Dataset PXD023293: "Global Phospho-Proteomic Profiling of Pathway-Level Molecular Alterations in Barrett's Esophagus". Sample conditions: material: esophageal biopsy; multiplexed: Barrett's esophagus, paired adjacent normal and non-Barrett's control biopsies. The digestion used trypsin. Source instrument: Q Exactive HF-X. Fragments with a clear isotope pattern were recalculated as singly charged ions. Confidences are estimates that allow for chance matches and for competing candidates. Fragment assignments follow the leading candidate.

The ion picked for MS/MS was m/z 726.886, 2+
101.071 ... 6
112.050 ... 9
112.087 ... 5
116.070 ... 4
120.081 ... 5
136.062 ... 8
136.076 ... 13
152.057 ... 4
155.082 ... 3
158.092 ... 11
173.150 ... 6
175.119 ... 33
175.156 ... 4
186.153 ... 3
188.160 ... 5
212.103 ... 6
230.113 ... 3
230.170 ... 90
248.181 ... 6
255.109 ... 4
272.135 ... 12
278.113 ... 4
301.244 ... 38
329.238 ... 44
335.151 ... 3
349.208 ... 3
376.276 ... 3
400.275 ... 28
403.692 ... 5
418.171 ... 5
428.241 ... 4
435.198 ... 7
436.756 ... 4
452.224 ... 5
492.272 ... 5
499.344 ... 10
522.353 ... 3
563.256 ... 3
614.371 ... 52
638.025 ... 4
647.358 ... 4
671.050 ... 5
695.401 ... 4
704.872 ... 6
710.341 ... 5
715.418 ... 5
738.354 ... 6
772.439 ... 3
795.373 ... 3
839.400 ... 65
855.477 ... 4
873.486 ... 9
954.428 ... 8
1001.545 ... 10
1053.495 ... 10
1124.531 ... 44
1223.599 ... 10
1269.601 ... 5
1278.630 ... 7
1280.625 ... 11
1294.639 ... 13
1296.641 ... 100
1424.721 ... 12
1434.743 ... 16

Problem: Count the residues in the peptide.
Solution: The peptide is 11 residues long.

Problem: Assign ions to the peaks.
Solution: 101.071 = imm Q, 112.087 = imm R-NH3, 136.076 = imm Y, 158.092 = y1-NH3, 175.119 = y1, 212.103 = internal-TQ-H2O, 230.113 = internal-TQ, 230.170 = intact tag, 272.135 = y2-NH3, 278.113 = internal-YN, 301.244 = a1, 329.238 = b1, 400.275 = b2, 435.198 = y3-NH3, 452.224 = y3, 499.344 = b3, 563.256 = y4-NH3, 614.371 = b4, 715.418 = b5, 738.354 = y6, 772.439 = b6, 839.400 = y7, 855.477 = b7-H2O, 873.486 = b7, 954.428 = y8, 1001.545 = b8, 1053.495 = y9, 1124.531 = y10

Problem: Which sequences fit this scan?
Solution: (tmt)-VAVDTGTQYNR
Posterior probability: 0.99
Lower-ranked matches: -

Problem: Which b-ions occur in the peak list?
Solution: b1, b2, b3, b4, b5, b6, b7 and b8.

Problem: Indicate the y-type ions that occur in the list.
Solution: y1, y3, y6, y7, y8, y9 and y10.

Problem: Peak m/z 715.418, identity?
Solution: m/z 715.418 is due to b5, that is, the first 5 residues (VAVDT), charge 1+.